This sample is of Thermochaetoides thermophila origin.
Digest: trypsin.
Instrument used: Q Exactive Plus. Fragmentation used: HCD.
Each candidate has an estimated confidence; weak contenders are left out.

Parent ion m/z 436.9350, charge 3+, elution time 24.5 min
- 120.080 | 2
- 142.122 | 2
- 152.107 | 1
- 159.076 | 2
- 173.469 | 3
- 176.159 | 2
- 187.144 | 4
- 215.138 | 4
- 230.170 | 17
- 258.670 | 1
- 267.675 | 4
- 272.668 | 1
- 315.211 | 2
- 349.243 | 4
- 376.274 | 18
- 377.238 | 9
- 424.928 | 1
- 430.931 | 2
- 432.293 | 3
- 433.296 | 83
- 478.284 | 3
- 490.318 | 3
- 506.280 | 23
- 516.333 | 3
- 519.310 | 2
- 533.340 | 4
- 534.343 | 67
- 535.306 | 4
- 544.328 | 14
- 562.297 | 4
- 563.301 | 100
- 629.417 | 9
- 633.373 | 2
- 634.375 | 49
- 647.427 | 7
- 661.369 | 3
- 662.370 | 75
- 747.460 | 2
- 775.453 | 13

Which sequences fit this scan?
[+229.1629]-FEGVLTGK[+229.1629] [99%]

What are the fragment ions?
  376.274 y1
  433.296 y2
  534.343 y3
  267.675 y3++
  647.427 y4
  377.238 b1
  506.280 b2
  563.301 b3
  662.370 b4
  775.453 b5
  516.333 y3-H2O
  258.670 y3-H2O++
  629.417 y4-H2O
  315.211 y4-H2O++
  349.243 a1
  478.284 a2
  535.306 a3
  634.375 a4
  747.460 a5
  430.931 precursor-H2O+++
  159.076 internal TG
  187.144 internal LT-CO
  215.138 internal LT
  120.080 immonium F
  230.170 whole tag